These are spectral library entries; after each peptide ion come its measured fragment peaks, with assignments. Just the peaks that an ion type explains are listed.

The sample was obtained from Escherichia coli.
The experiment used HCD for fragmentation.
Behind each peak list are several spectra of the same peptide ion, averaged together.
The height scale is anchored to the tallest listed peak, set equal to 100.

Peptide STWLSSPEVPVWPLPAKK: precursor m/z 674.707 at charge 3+
147.114	5	y1
157.098	2	internal-SP-CO
159.093	100	imm. W
161.093	9	a2
169.098	2	internal-PA
171.078	3	b2-H2O
173.130	2	internal-LS-CO
183.114	3	internal-LS-H2O
185.093	3	internal-SP
189.088	9	b2
199.109	6	internal-PE-CO
200.143	4	internal-AK
201.125	4	internal-LS
227.104	33	internal-PE
272.177	16	internal-WL-CO
275.209	3	y2
296.126	3	internal-SPE-H2O
297.194	10	internal-PAK
300.173	7	internal-WL
314.137	10	internal-SPE
327.223	2	y6^2
357.158	29	b3-H2O
369.195	2	internal-WLS-H2O
375.168	13	b3
385.211	4	internal-LSSP
387.205	2	internal-WLS
401.169	10	internal-SSPE
411.750	3	y7-NH3^2
413.205	6	internal-SPEV
420.263	5	y7^2
443.300	29	y4
470.242	3	b4-H2O
480.263	2	internal-PVWP
488.252	4	b4
507.333	3	internal-PLPAK
518.325	11	y9^2
522.297	2	internal-PEVPV
556.386	3	y5
567.859	4	y10^2
644.309	3	b6-H2O
653.438	45	y6
680.907	14	y12^2
724.426	4	y13^2
767.940	5	y14^2
824.485	4	y15^2
839.520	24	y7
938.589	6	y8
1035.641	91	y9
1134.714	7	y10
1263.753	2	y11
1360.807	7	y12
Probability correct: 0.99

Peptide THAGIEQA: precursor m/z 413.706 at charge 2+
101.071	32	imm. Q
102.055	30	imm. E
110.071	31	imm. H
129.066	15	internal-AG
143.118	3	internal-GI-CO
171.113	4	internal-GI
200.103	25	y2-H2O
201.087	95	y2-NH3
209.104	9	internal-HA
211.119	10	a2
218.113	5	y2
221.104	6	b2-H2O
239.114	100	b2
240.098	9	internal-EQ-H2O
242.150	4	internal-AGI
258.108	3	internal-EQ
266.125	7	internal-HAG
292.141	6	b3-H2O
310.151	44	b3
330.130	4	y3-NH3
339.178	3	a4
349.159	5	b4-H2O
367.172	92	b4
368.169	17	b4+i
379.209	6	internal-HAGI
452.262	41	a5
462.247	7	b5-H2O
480.257	51	b5
481.254	6	b5+i
581.303	7	a6
591.289	4	b6-H2O
609.300	17	b6
Probability correct: 0.98

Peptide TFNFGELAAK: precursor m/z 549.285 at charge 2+
120.081	43	imm. F
129.103	16	y1-H2O
130.086	5	y1-NH3
147.113	10	y1
157.134	3	internal-LA-CO
159.077	2	internal-GE-CO
177.102	7	internal-FG-CO
185.128	2	internal-LA
187.071	2	internal-GE
200.140	2	y2-H2O
201.124	8	y2-NH3
205.097	1	internal-FG
218.150	7	y2
219.150	1	y2+i
221.129	100	a2
249.124	15	b2
256.166	1	internal-LAA
271.177	1	y3-H2O
289.188	10	y3
300.156	5	internal-GEL
319.143	2	internal-NFG
334.140	3	internal-FGE
363.167	4	b3
371.191	2	internal-GELA
402.272	8	y4
447.219	1	internal-FGEL
448.181	5	internal-NFGE
540.278	1	parent-H2O^2
588.337	14	y6
735.409	10	y7
832.420	6	y8-NH3
849.449	20	y8
Probability correct: 0.99

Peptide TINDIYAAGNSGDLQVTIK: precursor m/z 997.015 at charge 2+
129.103	8	y1-H2O
130.087	9	y1-NH3
136.076	100	imm. Y
147.113	17	y1
187.144	30	a2
197.130	7	b2-H2O
215.139	33	b2
260.197	5	y2
311.172	10	b3-H2O
329.185	8	b3
361.242	14	y3
426.193	14	b4-H2O
444.209	42	b4
460.312	13	y4
529.301	11	a5
539.288	8	b5-H2O
557.293	5	b5
588.377	7	y5
701.461	9	y6
720.345	6	b6
960.539	9	y9
1131.598	31	y11
1202.647	23	y12
1273.680	24	y13
1436.743	32	y14
Probability correct: 0.99